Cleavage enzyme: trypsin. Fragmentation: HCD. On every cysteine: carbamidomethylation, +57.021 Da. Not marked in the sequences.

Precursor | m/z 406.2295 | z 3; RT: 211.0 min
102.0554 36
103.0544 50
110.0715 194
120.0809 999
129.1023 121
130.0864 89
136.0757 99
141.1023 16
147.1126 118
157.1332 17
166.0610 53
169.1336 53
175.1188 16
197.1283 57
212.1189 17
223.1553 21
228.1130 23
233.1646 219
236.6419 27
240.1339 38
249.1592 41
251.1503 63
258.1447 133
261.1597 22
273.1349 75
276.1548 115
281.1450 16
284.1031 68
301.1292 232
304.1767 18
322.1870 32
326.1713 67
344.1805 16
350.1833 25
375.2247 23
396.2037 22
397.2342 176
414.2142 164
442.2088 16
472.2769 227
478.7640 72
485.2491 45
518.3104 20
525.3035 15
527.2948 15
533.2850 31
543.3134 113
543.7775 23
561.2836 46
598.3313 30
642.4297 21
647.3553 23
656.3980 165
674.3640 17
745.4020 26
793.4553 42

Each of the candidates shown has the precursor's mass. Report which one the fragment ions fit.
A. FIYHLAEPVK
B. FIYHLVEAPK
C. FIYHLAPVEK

Which one? C, FIYHLAPVEK.

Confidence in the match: very strong
Peak identities: {"102.0554": "imm(E)", "110.0715": "imm(H)", "120.0809": "imm(F)", "129.1023": "y1-H2O", "130.0864": "y1-NH3", "136.0757": "imm(Y)", "147.1126": "y1", "169.1336": "PV-CO internal", "197.1283": "PV internal", "223.1553": "HL-CO internal", "233.1646": "a2", "236.6419": "y4++", "251.1503": "HL internal", "258.1447": "y2-H2O", "261.1597": "b2", "273.1349": "YH-CO internal", "276.1548": "y2", "281.1450": "b4++", "301.1292": "YH internal", "322.1870": "HLA internal", "326.1713": "PVE internal", "375.2247": "y3", "397.2342": "y7++", "414.2142": "IYH internal", "472.2769": "y4", "478.7640": "y8++", "485.2491": "YHLA internal", "525.3035": "y5-H2O", "527.2948": "IYHL internal", "533.2850": "a4", "543.3134": "y5", "561.2836": "b4", "656.3980": "y6", "674.3640": "b5", "745.4020": "b6", "793.4553": "y7"}